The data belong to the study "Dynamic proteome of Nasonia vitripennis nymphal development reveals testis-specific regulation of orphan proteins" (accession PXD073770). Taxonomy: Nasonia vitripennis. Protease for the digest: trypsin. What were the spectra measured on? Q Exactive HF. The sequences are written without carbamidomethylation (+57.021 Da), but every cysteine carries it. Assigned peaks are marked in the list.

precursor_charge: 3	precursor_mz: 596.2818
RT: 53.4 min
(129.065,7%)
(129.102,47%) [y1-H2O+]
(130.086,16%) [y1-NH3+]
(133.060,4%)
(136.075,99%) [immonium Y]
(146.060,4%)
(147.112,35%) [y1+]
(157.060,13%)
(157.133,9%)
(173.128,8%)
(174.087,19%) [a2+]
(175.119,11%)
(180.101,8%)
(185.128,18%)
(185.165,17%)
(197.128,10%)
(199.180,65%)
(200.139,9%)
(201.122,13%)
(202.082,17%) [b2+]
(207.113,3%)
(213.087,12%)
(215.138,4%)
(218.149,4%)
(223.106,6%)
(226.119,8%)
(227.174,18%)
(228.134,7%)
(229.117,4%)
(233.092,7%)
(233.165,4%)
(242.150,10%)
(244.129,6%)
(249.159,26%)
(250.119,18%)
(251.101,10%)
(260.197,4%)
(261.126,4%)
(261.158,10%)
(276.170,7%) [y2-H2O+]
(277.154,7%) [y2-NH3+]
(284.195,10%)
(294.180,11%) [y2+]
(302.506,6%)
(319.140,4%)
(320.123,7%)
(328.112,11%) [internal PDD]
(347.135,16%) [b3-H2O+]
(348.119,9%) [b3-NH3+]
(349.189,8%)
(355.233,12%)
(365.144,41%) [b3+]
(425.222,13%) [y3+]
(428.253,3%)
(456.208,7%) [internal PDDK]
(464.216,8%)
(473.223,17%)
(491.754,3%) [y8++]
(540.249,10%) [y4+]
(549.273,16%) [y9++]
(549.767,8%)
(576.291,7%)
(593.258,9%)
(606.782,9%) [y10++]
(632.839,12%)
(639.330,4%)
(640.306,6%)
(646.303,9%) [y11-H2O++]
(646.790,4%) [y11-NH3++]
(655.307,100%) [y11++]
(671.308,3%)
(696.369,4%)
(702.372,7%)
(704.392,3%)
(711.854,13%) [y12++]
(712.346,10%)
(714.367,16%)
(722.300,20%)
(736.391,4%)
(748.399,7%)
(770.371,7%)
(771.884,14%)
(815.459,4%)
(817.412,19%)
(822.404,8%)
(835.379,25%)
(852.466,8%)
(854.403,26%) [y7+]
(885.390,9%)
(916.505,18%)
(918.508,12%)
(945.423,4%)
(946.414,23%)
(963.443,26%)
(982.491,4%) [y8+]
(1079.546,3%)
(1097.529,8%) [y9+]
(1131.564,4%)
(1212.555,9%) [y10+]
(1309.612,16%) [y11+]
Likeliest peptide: NSYIPDDKSQVDMFK
Estimated probability: 99%
PTMs: none
Error: -0.4 ppm
Intensity explained: 44%
Cleavages seen: 11 of 14
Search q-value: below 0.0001
Protein's organism: Nasonia vitripennis
Order not shown by the fragments: N1-S2, S9-V11